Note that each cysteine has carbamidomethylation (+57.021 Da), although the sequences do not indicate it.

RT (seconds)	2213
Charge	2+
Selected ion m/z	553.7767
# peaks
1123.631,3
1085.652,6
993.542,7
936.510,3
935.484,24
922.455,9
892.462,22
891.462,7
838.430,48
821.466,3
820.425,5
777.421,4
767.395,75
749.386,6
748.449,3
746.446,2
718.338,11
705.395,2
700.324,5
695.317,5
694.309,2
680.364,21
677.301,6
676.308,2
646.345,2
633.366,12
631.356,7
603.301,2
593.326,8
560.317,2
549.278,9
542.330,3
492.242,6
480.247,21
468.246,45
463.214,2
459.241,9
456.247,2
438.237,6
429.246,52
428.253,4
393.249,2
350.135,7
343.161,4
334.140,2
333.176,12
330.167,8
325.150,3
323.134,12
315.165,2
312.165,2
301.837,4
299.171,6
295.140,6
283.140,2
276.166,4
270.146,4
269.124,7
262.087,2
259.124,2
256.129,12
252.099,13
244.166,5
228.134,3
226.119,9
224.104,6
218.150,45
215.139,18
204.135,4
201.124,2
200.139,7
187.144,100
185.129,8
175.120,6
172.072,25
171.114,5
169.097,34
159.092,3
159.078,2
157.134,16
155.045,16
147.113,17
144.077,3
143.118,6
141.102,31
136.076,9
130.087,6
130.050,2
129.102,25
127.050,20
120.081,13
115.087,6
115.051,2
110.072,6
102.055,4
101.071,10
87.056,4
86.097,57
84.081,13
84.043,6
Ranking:
1) GNPASSIFDAK 99%
Formula: C48H75N13O17
Monoisotopic mass: 1105.5404 Da
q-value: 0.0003
Source protein: Glyceraldehyde-3-phosphate dehydrogenase (GPD, Q8WZN0)
Residues: 287-297
Protein's organism: Sordaria macrospora
Precursor neutral mass: 1105.539 Da
Cleavage: one end was not made by the enzyme
Ion assignments:
767.395 y7
86.097 L/I immonium
838.430 y8
468.246 y9^2
218.150 y2
169.097 PA internal
141.102 PA-28 internal
129.102 y1-18
172.072 b2
935.484 y9
680.364 y6
480.247 y4
147.113 y1
155.045 b2-17
84.081 K-17 immonium
120.081 F immonium
252.099 b3-17
333.176 y3
323.134 b4-17
256.129 PAS internal
459.241 y9-18^2
593.326 y5
269.124 b3
200.139 y2-18
130.087 y1-17
749.386 y7-18
820.425 y8-18
87.056 N immonium
343.161 PASS internal
144.077 a2
456.247 PASSI internal
463.214 y4-17
283.140 NPA internal
159.078 AS internal
315.165 y3-18
201.124 y2-17
334.140 FDA internal

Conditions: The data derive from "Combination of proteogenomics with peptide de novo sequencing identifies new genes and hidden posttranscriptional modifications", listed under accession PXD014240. The sample is from Sordaria macrospora. Digestion was done with trypsin.